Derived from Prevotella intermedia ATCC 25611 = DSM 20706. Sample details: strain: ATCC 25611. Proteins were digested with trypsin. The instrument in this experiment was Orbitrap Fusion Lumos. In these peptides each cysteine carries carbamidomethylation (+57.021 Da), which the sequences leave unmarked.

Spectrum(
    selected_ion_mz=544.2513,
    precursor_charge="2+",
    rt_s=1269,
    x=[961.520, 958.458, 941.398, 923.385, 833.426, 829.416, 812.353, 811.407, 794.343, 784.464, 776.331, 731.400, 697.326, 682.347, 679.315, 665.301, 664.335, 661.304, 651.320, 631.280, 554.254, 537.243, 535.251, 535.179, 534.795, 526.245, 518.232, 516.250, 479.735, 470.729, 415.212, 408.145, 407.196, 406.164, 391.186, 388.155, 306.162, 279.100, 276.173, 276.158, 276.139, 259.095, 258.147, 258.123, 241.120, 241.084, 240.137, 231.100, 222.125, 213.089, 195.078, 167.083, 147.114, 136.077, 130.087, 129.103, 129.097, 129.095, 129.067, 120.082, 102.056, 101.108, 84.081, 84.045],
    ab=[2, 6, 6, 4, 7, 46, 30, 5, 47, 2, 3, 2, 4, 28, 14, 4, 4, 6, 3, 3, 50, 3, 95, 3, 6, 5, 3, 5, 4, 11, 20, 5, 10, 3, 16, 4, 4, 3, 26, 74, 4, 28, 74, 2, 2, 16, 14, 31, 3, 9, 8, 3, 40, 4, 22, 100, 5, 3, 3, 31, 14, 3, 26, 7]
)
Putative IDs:
* EEFKYDEK (near certain)
Calculated monoisotopic mass: 1086.4870 Da; Precursor error: +1.0 ppm; Cleavages seen: 7 of 7; Neutral mass: 1086.488 Da
Peaks accounted for: 147.114 -> y(1); 276.158 -> y(2); 391.186 -> y(3); 554.254 -> y(4); 682.347 -> y(5); 829.416 -> y(6); 415.212 -> y(6)++; 958.458 -> y(7); 479.735 -> y(7)++; 259.095 -> b(2); 406.164 -> b(3); 697.326 -> b(5); 812.353 -> b(6); 941.398 -> b(7); 129.103 -> y(1)-H2O; 130.087 -> y(1)-NH3; 258.147 -> y(2)-H2O; 664.335 -> y(5)-H2O; 811.407 -> y(6)-H2O; 470.729 -> y(7)-H2O++; 241.084 -> b(2)-H2O; 388.155 -> b(3)-H2O; 516.250 -> b(4)-H2O; 679.315 -> b(5)-H2O; 794.343 -> b(6)-H2O; 923.385 -> b(7)-H2O; 102.056 -> a(1); 231.100 -> a(2); 535.251 -> precursor-H2O++; 276.173 -> internal-FK; 279.100 -> internal-YD; 407.196 -> internal-KYD; 408.145 -> internal-YDE; 84.045 -> imm. E-H2O; 84.081 -> imm. K-NH3; 101.108 -> imm. K; 120.082 -> imm. F; 136.077 -> imm. Y